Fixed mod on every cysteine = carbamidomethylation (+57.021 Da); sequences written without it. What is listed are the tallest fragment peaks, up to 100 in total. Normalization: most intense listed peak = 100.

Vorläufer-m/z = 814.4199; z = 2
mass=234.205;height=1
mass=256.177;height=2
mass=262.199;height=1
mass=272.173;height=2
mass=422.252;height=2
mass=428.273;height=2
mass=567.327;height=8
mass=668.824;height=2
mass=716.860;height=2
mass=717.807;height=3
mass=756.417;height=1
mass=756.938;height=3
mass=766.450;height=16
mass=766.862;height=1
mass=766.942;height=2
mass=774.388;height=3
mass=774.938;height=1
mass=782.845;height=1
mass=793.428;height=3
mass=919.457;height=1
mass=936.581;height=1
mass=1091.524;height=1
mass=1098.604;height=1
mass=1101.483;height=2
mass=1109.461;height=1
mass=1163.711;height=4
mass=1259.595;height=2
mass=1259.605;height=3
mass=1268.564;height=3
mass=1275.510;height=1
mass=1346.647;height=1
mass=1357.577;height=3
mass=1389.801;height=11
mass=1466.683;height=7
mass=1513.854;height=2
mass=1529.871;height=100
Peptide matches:
1. AS[Phospho]PEARPQIPTKPR | 90%
Elemental formula: C67H115N22O23P
Monoisotopic mass: 1626.8243 Da
Precursor error: +0.6 ppm
Residues the ladder does not order: A1-S2, P3-E4, A5-R6, P7-K12, P13-R14
Fragment annotation: 272.173 y2, 936.581 y8, 1163.711 y10, 1389.801 y12

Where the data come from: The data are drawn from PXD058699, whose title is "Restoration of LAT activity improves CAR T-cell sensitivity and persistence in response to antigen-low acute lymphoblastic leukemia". The sample is from Homo sapiens. Enzymatic digestion was performed using trypsin. Note that the instrument was Q Exactive HF-X. These are deconvoluted peaks, so an ion of higher charge, the precursor included, can appear at its 1+ m/z.